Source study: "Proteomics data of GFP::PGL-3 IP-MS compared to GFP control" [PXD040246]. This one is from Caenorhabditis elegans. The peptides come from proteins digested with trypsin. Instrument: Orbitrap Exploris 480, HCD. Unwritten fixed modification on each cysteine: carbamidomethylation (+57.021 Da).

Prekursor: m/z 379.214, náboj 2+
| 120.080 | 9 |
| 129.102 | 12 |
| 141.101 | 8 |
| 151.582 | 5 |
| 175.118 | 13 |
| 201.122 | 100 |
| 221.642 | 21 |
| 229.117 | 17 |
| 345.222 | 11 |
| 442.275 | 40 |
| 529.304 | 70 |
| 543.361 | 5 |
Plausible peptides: {"DISPGIR": "very likely, 95%"}
Matched intensity: 88%
Bonds covered: 4 of 6
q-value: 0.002
Measured neutral mass: 756.413 Da
Annotation: 175.118 y1 | 201.122 a2 | 221.642 y4^2 | 229.117 b2 | 345.222 y3 | 442.275 y4 | 529.304 y5